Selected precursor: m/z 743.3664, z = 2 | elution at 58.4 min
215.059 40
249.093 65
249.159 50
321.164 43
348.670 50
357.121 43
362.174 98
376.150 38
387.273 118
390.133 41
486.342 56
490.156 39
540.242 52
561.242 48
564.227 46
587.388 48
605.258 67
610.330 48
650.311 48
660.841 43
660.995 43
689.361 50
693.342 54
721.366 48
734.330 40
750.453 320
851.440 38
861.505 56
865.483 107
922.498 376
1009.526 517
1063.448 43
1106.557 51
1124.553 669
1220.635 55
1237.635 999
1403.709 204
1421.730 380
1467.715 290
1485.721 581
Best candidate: TM[+15.9949]LDSGDYTVVLR
Conf.: 99%
Also possible: none
Modifications: oxidation on M2
Molecular formula: C63H104N16O23S
Calculated mass: 1484.7181 Da
Precursor mass error: +0.1 ppm
Intensity explained: 70%
Backbone bonds with an ion: 9 of 12
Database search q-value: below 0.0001
Observed mass: 1484.718 Da
Stretches of unproven order: T1-M2, V11-R13
Fragment matches: 387.27 is y(3), 486.34 is y(4), 587.39 is y(5), 750.45 is y(6), 865.48 is y(7), 922.50 is y(8), 1009.53 is y(9), 1124.55 is y(10), 1237.64 is y(11), 249.09 is b(2), 362.17 is b(3), 564.23 is b(5), 1106.56 is y(10)-H2O, 1220.64 is y(11)-NH3, 610.33 is y(11)-H2O²⁺, 1485.72 is precursor, 376.15 is int. M[+15.9949]LD

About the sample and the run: Enzyme: trypsin. These spectra were measured on timsTOF Pro.